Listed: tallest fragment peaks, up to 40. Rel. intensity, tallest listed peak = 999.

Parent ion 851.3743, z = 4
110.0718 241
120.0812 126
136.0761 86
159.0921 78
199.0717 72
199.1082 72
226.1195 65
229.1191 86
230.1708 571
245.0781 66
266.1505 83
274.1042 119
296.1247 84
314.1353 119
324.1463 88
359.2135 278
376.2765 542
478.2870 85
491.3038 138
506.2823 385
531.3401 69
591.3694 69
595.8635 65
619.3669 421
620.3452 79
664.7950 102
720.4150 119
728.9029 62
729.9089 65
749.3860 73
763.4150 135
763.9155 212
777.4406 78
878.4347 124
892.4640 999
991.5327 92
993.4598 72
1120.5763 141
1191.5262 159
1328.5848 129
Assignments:
- 376.28: y1 +K(tmt)
- 491.30: y2 +D
- 620.35: y3 +E
- 749.39: y4 +E
- 878.43: y5 +E
- 359.21: b1 +(tmt)-E
- 506.28: b2 +F
- 619.37: b3 +I
- 720.42: b4 +T
- 777.44: b5 +G
- 892.46: b6 +D
- 991.53: b7 +V
- 1120.58: b8 +E
- 1191.53: y8-NH3
- 1328.58: y9-NH3
- 664.80: y9-NH3^2
- 478.29: a2
- 591.37: a3
- 199.11: internal PT
- 229.12: internal VE
- 245.08: internal ED
- 274.10: internal TGD
- 296.12: internal PTD-H2O
- 314.14: internal PTD
- 324.15: internal WH
- 110.07: imm. H
- 120.08: imm. F
- 159.09: imm. W
- 230.17: cleaved tag
Candidate sequences: {"(tmt)-EFITGDVEPTDAES(ph)AWHSENEEEDK(tmt)": 0.35, "(tmt)-EFITGDVEPTDAESAWHS(ph)ENEEEDK(tmt)": 0.35, "(tmt)-EFITGDVEPT(ph)DAESAWHSENEEEDK(tmt)": 0.20}
Localization is not certain.
From protein: Nucleosome assembly protein 1-like 4 (Nap1l4, Q78ZA7); Location: 108-132; Taxon: Mus musculus

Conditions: The sample was obtained from Mus musculus.